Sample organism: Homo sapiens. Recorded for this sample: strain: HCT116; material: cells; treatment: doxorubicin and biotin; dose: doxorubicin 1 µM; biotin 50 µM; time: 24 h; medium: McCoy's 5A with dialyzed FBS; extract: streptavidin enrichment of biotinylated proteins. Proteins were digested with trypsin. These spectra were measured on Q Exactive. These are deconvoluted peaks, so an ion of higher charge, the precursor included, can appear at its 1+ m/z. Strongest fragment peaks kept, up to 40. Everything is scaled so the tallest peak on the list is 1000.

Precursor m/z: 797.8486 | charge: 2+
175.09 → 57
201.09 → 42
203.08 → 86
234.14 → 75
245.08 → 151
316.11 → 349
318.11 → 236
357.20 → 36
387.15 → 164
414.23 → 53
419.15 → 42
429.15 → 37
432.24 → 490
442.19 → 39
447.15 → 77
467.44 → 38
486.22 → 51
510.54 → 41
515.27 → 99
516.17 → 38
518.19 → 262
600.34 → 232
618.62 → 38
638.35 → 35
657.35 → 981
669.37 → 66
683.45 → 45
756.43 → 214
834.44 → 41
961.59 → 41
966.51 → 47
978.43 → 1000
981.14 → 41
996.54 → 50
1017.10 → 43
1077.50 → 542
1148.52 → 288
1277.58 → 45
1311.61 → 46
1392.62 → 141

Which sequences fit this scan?
MADEAVC[Cysteinyl]VGPAPTSK [good]

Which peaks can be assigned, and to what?
a2 at 175.09, int. EA at 201.09, b2 at 203.08, y2 at 234.14, int. DE at 245.08, int. ADE at 316.11, b3 at 318.11, int. ADEA at 387.15, y4-H2O at 414.23, b4-H2O at 429.15, y4 at 432.24, b4 at 447.15, b5 at 518.19, y6 at 600.34, y7 at 657.35, y8 at 756.43, y9 at 978.43, y10 at 1077.50, y12 at 1277.58, y13 at 1392.62

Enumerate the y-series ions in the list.
y2, y4, y6, y7, y8, y9, y10, y12 and y13.